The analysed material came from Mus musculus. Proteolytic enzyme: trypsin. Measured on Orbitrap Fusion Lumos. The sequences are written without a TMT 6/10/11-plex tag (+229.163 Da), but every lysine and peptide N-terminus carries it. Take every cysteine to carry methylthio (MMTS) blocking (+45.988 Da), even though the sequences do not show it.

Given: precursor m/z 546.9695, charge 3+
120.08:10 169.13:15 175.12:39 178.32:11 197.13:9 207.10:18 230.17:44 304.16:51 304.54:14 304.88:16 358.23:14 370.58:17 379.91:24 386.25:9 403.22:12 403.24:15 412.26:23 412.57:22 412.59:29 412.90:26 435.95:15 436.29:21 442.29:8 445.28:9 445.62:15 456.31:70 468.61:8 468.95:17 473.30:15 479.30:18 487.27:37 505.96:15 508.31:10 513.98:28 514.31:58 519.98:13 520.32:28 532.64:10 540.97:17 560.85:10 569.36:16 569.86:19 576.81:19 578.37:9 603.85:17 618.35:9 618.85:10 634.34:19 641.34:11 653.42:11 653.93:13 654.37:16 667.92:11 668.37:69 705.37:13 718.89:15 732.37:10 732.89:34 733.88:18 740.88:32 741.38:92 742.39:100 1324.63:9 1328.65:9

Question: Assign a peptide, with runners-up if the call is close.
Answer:
#1 QEFQSKEER: 95%

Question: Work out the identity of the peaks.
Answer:
* 668.37 = b7++
* 304.16 = y2
* 230.17 = whole tag
* 175.12 = y1
* 487.27 = b2
* 732.89 = b8++
* 634.34 = b3
* 576.81 = y7++
* 603.85 = b6++
* 540.97 = prec-H2O+++
* 358.23 = b1
* 641.34 = y8++
* 120.08 = F immonium